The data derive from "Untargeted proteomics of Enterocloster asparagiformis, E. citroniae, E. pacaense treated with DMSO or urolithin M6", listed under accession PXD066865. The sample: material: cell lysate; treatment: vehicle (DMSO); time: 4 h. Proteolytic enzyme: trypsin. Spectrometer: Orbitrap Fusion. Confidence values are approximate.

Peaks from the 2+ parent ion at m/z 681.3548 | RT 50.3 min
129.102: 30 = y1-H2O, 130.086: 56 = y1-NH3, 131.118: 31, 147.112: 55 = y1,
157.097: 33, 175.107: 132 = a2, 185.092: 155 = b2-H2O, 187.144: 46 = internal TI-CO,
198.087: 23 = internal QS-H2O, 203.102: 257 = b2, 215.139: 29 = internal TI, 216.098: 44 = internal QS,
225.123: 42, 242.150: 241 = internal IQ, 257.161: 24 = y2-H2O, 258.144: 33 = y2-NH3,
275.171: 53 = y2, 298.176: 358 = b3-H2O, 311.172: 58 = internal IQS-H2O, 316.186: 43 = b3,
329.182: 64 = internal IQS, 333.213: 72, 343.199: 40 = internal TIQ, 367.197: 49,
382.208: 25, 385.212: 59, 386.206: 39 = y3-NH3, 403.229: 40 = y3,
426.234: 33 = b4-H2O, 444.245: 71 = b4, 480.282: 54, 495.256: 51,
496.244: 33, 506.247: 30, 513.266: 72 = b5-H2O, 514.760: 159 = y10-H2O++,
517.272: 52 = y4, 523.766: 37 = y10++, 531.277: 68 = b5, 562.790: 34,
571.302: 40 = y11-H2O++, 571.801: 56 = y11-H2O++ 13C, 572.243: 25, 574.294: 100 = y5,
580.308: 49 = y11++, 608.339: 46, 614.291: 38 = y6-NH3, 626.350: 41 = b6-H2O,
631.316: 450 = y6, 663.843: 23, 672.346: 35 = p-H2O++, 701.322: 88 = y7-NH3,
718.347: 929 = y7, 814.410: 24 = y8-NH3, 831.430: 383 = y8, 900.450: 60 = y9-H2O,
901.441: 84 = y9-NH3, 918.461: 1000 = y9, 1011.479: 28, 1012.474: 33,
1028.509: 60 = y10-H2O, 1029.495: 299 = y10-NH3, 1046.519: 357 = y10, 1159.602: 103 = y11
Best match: TTIQSLSGGNQQK
Reliability: 0.99
Elemental formula: C55H96N18O22
Mass error: +0.3 ppm
Bonds covered: 11 of 12
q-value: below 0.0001
Measured neutral mass: 1360.695 Da